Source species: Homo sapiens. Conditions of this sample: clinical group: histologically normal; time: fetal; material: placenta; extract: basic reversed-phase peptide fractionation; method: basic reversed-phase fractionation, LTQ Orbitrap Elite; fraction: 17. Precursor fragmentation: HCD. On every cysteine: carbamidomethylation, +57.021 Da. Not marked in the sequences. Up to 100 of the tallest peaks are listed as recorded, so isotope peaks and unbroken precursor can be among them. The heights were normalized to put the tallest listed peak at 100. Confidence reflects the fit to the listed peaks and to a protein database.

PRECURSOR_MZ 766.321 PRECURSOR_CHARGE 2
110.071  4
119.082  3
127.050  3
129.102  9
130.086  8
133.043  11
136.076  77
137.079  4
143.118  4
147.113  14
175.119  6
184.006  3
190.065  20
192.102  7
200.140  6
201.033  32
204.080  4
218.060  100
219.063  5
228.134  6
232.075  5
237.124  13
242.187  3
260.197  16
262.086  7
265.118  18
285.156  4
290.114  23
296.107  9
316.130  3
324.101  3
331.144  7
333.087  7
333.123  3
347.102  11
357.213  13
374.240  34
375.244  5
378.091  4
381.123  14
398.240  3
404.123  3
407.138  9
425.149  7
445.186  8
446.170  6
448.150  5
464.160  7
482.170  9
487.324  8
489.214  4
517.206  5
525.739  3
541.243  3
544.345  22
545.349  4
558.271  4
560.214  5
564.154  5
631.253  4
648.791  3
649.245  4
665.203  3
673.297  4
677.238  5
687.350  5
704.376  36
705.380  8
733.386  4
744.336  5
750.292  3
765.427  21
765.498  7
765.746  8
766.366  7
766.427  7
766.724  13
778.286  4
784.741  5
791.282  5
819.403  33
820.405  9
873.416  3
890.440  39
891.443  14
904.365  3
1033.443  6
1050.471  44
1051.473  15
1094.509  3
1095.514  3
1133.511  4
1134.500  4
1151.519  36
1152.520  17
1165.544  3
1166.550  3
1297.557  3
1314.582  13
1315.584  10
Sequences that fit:
  GCYTCADCGLNLK [99%]
Formula: C61H98N18O22S3 | Monoisotopic mass: 1530.6265 Da | Share of listed intensity explained: 78% | Protein match: PDZ and LIM domain protein 2 (PDLIM2, Q96JY6) | Organism: Homo sapiens | Residues whose order the peaks leave open: G1-C2
Explained peaks: 129.102 is y1-H2O | 130.086 is y1-NH3 | 133.043 is Imm-C(cam) | 136.076 is Imm-Y | 137.079 is Imm-Y+i | 147.113 is y1 | 190.065 is a2 | 200.140 is int LN-CO | 204.080 is int CA-CO | 218.060 is b2 | 219.063 is b2+i | 228.134 is int LN | 232.075 is int CA | 237.124 is int YT-CO | 242.187 is y2-H2O | 260.197 is y2 | 262.086 is int TC | 265.118 is int YT | 285.156 is int GLN | 296.107 is int CY-CO | 324.101 is int CY | 331.144 is int CGL | 333.087 is int DCG | 333.123 is int TCA | 347.102 is int CAD | 357.213 is y3-NH3 | 374.240 is y3 | 375.244 is y3+i | 381.123 is b3 | 398.240 is int GLNL | 404.123 is int ADCG | 407.138 is int CYT-H2O | 425.149 is int CYT | 445.186 is int CGLN | 446.170 is int DCGL | 448.150 is int TCAD | 464.160 is b4-H2O | 482.170 is b4 | 487.324 is y4 | 525.739 is y9^2 | 544.345 is y5 | 545.349 is y5+i | 648.791 is y11-H2O^2 | 687.350 is y6-NH3 | 704.376 is y6 | 705.380 is y6+i | 819.403 is y7 | 820.405 is y7+i | 873.416 is y8-NH3 | 890.440 is y8 | 891.443 is y8+i | 1033.443 is y9-NH3 | 1050.471 is y9 | 1051.473 is y9+i | 1133.511 is y10-H2O | 1134.500 is y10-NH3 | 1151.519 is y10 | 1152.520 is y10+i | 1297.557 is y11-NH3 | 1314.582 is y11 | 1315.584 is y11+i